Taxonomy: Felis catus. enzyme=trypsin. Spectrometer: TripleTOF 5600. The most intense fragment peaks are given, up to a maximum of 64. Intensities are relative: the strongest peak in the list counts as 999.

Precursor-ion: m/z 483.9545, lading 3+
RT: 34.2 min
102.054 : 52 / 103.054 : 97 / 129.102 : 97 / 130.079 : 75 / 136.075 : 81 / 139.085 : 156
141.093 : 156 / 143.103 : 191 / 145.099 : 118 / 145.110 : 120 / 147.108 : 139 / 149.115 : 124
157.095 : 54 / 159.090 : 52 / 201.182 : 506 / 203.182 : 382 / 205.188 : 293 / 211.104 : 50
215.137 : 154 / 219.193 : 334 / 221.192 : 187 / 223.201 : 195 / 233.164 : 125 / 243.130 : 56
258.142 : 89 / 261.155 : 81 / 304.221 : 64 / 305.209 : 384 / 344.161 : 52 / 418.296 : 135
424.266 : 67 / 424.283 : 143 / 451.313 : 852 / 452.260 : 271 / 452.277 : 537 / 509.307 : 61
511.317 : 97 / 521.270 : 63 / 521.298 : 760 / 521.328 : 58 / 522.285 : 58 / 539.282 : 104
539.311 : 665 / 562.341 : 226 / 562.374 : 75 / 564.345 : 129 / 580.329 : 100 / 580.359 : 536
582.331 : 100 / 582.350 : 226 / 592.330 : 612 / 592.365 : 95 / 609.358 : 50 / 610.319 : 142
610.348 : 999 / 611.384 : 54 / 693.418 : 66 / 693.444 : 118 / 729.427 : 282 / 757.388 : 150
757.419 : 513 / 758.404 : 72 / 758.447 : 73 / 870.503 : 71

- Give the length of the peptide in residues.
  A total of 7 residues.

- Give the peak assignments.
  * 451.31 = y(1)
* 580.36 = y(2)
* 693.44 = y(3)
* 452.28 = b(1)
* 539.31 = b(2)
* 610.35 = b(3)
* 757.42 = b(4)
* 870.50 = b(5)
* 562.34 = y(2)-H2O
* 521.30 = b(2)-H2O
* 592.33 = b(3)-H2O
* 424.28 = a(1)
* 511.32 = a(2)
* 582.35 = a(3)
* 729.43 = a(4)
* 102.05 = imm(E)

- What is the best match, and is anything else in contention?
  [+304.2054]-FSAFLEK[+304.2054] - 99%